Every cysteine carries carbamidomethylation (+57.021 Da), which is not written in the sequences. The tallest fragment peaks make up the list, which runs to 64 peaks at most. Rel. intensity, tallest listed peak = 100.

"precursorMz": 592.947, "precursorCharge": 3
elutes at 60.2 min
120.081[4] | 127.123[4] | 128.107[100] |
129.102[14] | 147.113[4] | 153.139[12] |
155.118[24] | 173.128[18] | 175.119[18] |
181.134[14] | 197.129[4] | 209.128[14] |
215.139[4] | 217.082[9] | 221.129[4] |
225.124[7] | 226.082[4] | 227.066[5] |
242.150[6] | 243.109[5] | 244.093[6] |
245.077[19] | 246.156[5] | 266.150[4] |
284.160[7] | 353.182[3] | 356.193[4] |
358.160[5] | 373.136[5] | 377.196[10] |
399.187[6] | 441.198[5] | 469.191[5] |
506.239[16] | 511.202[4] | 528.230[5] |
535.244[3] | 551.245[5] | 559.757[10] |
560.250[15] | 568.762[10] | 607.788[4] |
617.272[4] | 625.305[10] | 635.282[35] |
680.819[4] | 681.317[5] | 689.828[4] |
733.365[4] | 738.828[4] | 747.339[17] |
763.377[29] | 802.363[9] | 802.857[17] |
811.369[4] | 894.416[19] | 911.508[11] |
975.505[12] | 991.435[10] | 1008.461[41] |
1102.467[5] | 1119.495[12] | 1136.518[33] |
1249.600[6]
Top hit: (+42.01)-LQDEIQNMKEEMAR
Reliability: secure, 99%
Competing matches: n/a
PTMs: acetylation on the N-terminus
Molecular formula: C72H121N21O27S2
Share of listed intensity explained: 74%
Bond coverage: 13 of 13
Protein: Vimentin (VIM, P08670)
Taxon: Homo sapiens
Precursor neutral mass: 1775.819 Da
Assignments: 128.107 -> a1; 175.119 -> y1; 217.082 -> int(DE-CO); 227.066 -> int(DE-H2O); 242.150 -> int(IQ); 243.109 -> int(QN); 244.093 -> int(QD); 245.077 -> int(DE); 246.156 -> y2; 266.150 -> b2-H2O; 284.160 -> b2; 356.193 -> int(IQN); 358.160 -> int(DEI); 373.136 -> int(QDE); 377.196 -> y3; 399.187 -> b3; 506.239 -> y4; 511.202 -> b4-NH3; 528.230 -> b4; 559.757 -> y9-H2O(2+); 560.250 -> y9-NH3(2+); 568.762 -> y9(2+); 617.272 -> y5-H2O; 625.305 -> y10(2+); 635.282 -> y5; 680.819 -> y11-H2O(2+); 681.317 -> y11-NH3(2+); 689.828 -> y11(2+); 738.828 -> y12-NH3(2+); 747.339 -> y12(2+); 763.377 -> y6; 802.363 -> y13-H2O(2+); 802.857 -> y13-NH3(2+); 811.369 -> y13(2+); 894.416 -> y7; 991.435 -> y8-NH3; 1008.461 -> y8; 1119.495 -> y9-NH3; 1136.518 -> y9; 1249.600 -> y10

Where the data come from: The sample was sourced from Homo sapiens. Sample conditions: clinical group: histologically normal; time: adult; material: testis; extract: SDS-PAGE gel protein fractionation; method: gel fractionation, LTQ Orbitrap Elite; fraction: 14. Cleavage enzyme: trypsin. Fragmentation mode: HCD.